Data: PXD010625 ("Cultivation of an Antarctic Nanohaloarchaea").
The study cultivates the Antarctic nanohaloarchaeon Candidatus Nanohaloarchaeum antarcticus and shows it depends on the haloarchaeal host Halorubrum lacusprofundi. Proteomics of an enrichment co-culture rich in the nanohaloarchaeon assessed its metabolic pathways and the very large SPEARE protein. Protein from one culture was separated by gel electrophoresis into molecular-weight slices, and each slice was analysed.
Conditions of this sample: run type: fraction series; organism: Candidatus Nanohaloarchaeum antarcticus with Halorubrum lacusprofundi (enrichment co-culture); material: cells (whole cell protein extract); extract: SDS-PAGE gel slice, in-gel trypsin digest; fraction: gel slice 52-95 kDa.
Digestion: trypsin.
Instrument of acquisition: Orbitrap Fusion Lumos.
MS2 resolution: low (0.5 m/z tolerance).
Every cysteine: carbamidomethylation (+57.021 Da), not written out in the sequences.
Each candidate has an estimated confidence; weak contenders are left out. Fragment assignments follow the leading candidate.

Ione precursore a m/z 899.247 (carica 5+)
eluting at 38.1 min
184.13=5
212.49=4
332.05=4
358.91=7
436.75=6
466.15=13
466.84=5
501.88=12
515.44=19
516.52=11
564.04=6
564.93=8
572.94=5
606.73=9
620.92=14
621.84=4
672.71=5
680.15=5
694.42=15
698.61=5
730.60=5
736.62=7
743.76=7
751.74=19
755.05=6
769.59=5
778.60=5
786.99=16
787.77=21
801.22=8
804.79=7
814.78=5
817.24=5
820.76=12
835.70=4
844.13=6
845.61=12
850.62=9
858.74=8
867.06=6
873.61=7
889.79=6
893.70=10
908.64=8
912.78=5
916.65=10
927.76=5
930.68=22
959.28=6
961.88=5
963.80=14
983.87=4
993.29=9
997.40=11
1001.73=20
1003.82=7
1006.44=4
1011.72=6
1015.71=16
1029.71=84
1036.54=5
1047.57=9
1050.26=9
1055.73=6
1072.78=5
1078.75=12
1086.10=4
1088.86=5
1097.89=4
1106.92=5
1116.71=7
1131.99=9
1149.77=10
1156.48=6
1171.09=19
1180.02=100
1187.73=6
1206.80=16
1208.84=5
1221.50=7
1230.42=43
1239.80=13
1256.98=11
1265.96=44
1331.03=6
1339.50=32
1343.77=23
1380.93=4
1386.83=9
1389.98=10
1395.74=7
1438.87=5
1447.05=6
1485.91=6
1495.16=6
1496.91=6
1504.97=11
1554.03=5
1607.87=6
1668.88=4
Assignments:
  751.74 y6
  850.62 y7 +V
  963.80 y8 +L
  1078.75 y9 +D
  1149.77 y10 +A
  1206.80 y11 +G
  1343.77 y12 +H
  672.71 y12 2+
  1668.88 y15 +PLD
  993.29 y17 2+ +CR
  1180.02 y20 2+ +PYL
  1230.42 y21 2+ +T
  820.76 y21 3+
  1265.96 y22 2+ +A
  1339.50 y23 2+ +F
  1389.98 y24 2+ +T
  1447.05 y25 2+ +N
  736.62 b7
  873.61 b8 +H
  930.68 b9 +G
  466.15 b9 2+
  1029.71 b10 +V
  515.44 b10 2+
  564.04 b11 2+ +P
  1239.80 b12 +L
  1386.83 b13 +F
  1485.91 b14 +V
  743.76 b14 2+
  801.22 b15 2+ +D
  908.64 b17 2+ +NT
  1116.71 b21 2+
  1256.98 y22-H2O 2+
  1011.72 b10-H2O
  845.61 a8
  1001.73 a10
Peptide: IADIAHDHGVPLFVDNTFATPYLCRPLDHGADLVWESTTK
How sure: 0.99
Formula: C203H303N53O61S | Calculated mass: 4491.1958 Da | Backbone bonds with an ion: 24 of 39 | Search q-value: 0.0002 | Neutral mass: 4491.199 Da | Residues the ladder does not order: I1-D7, Y22-L23, C24-R25, P26-D28, W35-K40